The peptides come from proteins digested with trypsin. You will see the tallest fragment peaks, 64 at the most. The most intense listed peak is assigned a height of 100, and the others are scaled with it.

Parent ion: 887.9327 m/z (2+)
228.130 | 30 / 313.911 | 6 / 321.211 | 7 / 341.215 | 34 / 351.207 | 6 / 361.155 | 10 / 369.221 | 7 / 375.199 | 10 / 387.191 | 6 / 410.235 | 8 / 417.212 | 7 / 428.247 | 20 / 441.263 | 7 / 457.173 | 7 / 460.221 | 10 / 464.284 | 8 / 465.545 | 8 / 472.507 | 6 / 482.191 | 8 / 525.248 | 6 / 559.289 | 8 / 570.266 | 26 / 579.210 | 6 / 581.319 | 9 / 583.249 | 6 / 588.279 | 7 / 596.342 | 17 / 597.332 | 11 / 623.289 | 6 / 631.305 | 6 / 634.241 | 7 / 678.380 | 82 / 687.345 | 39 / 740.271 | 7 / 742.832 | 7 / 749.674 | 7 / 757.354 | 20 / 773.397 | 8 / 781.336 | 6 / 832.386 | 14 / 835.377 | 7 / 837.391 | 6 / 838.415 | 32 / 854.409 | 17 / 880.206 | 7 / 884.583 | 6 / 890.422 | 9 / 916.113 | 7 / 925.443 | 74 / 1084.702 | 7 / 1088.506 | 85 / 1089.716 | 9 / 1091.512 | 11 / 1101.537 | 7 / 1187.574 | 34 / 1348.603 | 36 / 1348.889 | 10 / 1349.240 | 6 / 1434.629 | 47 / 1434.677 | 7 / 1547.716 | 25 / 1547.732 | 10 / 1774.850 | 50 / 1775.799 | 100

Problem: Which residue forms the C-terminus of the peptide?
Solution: Residue: lysine (K).

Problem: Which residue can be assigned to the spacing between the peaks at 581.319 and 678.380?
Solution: Spacing 97.061 -> proline (P), residue mass 97.053.

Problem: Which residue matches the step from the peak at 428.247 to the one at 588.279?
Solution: A gap of 160.032 fits cysteine (C) with carbamidomethylation, residue mass 160.031.

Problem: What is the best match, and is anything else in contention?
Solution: NLLSC(+57.02)VYSC(+57.02)PSYIAK
Posterior probability: 0.99

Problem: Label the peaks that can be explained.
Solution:
341.215 → b3
361.155 → int. LSC(+57.02)
410.235 → b4-H2O
428.247 → b4
460.221 → int. LSC(+57.02)V
570.266 → b5-H2O
581.319 → y5
588.279 → b5
678.380 → y6
687.345 → b6
832.386 → b7-H2O
838.415 → y7
925.443 → y8
1088.506 → y9
1187.574 → y10
1434.629 → y12
1547.716 → y13
1774.850 → parent

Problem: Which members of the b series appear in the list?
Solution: b3, b4, b5 and b6.

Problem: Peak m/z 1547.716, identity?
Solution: The peak at m/z 1547.716 comes from y13, that is, the last 13 residues (LSCVYSCPSYIAK), charge 1+.

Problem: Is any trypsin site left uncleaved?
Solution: None present.

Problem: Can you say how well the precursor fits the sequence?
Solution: +4.4 ppm, based on a calculated m/z of 887.9288.